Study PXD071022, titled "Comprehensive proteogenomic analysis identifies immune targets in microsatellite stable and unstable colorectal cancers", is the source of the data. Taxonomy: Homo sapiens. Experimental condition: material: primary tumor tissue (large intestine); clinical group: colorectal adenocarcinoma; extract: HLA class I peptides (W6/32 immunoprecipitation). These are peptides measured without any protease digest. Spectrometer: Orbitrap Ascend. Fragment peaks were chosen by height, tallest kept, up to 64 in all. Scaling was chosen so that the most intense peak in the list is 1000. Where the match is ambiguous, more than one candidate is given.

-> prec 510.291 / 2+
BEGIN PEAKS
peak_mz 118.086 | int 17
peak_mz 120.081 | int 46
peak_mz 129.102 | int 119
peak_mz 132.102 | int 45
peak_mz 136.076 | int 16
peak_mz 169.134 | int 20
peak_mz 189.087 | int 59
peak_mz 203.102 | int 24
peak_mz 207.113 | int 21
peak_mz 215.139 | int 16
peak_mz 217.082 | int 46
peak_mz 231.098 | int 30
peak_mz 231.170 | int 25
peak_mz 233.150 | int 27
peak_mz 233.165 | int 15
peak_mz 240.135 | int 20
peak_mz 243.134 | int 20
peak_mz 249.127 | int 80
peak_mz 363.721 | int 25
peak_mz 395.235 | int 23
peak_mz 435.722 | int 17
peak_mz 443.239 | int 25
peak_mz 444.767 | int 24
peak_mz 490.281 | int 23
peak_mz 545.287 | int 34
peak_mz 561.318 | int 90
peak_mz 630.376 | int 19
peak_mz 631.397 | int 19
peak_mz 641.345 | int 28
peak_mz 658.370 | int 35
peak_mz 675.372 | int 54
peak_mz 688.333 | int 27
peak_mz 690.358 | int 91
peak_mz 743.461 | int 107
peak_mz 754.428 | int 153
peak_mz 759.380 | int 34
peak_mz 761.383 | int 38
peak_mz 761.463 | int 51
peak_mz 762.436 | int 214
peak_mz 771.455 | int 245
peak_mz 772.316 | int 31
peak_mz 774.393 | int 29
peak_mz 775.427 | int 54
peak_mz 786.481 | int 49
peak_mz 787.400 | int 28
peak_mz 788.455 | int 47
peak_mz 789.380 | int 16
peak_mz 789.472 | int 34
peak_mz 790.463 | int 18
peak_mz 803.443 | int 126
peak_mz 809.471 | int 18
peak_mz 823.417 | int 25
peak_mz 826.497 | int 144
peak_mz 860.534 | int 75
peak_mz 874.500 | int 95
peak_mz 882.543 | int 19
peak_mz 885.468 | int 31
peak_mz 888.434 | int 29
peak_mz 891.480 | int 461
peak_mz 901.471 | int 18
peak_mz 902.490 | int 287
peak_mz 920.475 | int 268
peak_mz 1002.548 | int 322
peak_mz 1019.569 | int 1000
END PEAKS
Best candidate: KEMRILMV
Confidence in the match: 99%
Modifications: none | Monoisotopic mass: 1018.5667 Da | Matched intensity: 55% | Neutral mass: 1018.567 Da | Residues whose order the peaks leave open: none
Peak annotations: 118.086 y1+ +V, 249.127 y2+ +M, 631.397 y5+ +RIL, 762.436 y6+ +M, 891.480 y7+ +E, 545.287 b4+, 658.370 b5+ +I, 771.455 b6+ +L, 902.490 b7+ +M, 240.135 b2-H2O+, 641.345 b5-NH3+, 754.428 b6-NH3+, 885.468 b7-NH3+, 443.239 b7-NH3++, 630.376 a5+, 743.461 a6+, 874.500 a7+, 1019.569 prec+